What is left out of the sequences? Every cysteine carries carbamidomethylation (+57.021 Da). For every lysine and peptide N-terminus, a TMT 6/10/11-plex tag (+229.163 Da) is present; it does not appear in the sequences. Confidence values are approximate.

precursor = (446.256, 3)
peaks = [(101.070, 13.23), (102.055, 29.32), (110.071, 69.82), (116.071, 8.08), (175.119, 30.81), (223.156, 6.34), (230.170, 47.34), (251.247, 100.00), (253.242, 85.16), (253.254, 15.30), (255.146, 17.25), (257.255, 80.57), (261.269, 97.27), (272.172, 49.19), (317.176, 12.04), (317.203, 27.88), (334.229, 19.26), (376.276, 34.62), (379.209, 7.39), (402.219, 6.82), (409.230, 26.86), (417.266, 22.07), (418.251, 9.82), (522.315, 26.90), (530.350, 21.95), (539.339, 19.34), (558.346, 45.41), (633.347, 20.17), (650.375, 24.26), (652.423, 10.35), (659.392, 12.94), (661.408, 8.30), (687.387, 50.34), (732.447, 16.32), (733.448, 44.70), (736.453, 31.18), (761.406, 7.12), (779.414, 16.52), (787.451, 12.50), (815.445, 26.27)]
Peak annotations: 175.119 y1+; 272.172 y2+; 409.230 y3+; 522.315 y4+; 650.375 y5+; 779.414 y6+; 317.203 b1+; 558.346 b3+; 687.387 b4+; 815.445 b5+; 255.146 y2-NH3+; 633.347 y5-NH3+; 317.176 y5-NH3++; 761.406 y6-H2O+; 417.266 a2+; 530.350 a3+; 659.392 a4+; 787.451 a5+; 379.209 internal QIH; 101.070 imm Q; 102.055 imm E; 110.071 imm H; 230.170 whole tag
Peptide matches:
1. SQLEQIHPR, 99%
Calculated mass: 1335.7462 Da | Explained intensity: 51% | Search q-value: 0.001 | From protein: Outer dense fiber protein 2 (MGAL_10B014479, A0A8B6FSY5) | Residues whose order the peaks leave open: Q2-L3

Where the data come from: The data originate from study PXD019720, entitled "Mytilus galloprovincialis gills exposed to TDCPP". The sample was sourced from Mytilus galloprovincialis. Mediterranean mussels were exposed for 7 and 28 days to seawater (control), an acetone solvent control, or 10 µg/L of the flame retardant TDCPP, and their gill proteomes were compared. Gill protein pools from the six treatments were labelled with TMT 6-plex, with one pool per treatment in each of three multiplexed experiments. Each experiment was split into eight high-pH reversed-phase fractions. Experimental condition: run type: fraction series; material: gills; mixed conditions: control, solvent control (acetone) and TDCPP 10 µg/L at 7 and 28 days; extract: high pH reversed-phase peptide fraction; fraction: fraction 4. The digesting enzyme was trypsin. The peptides were measured on LTQ Orbitrap Elite.